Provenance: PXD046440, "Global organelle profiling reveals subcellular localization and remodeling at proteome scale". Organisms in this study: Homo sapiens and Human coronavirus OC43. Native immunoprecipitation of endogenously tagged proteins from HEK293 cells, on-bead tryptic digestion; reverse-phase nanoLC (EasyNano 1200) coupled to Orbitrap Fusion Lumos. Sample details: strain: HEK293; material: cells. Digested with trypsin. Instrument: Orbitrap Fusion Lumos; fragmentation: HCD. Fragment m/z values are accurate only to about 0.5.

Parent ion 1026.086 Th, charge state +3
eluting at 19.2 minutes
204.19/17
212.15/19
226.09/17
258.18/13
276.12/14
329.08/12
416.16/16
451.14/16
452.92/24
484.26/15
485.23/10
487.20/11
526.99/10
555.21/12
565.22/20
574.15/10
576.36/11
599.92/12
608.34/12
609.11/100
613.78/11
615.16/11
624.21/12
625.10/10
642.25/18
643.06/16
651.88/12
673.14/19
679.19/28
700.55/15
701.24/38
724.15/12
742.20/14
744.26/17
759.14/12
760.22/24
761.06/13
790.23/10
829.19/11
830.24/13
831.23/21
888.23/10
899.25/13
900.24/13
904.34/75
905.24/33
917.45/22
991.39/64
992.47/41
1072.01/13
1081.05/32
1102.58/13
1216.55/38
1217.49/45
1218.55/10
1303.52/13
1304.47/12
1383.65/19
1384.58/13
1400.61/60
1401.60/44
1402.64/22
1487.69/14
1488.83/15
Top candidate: DC[Carbamidomethyl]PNSGQASPC[Carbamidomethyl]ASEQSPSPQSPQNNC[Carbamidomethyl]SGK - 99%
Mods: carbamidomethylation on C2, carbamidomethylation on C11 and carbamidomethylation on C26 | Theoretical neutral mass: 3075.2353 Da | Matched intensity: 63% | Backbone bonds with an ion: 16 of 28 | Observed mass: 3075.236 Da | Order taken from the database: D1-C2, P3-N4, G6-Q7, P10-Q15, P19-Q20, P22-Q23, C26-S27, G28-K29
Peaks accounted for: 204.19 y2, 451.14 y4, 226.09 y4^2, 565.22 y5, 679.19 y6, 904.34 y8, 452.92 y8^2, 991.39 y9, 1216.55 y11, 609.11 y11^2, 1303.52 y12, 1400.61 y13, 701.24 y13^2, 1487.69 y14, 744.26 y14^2, 276.12 b2, 487.20 b4, 574.15 b5, 759.14 b7, 830.24 b8, 917.45 b9, 742.20 b7-NH3, 899.25 b9-H2O, 1217.49 a12, 905.24 y8 isotope, 992.47 y9 isotope, 1304.47 y12 isotope, 1401.60 y13 isotope, 1488.83 y14 isotope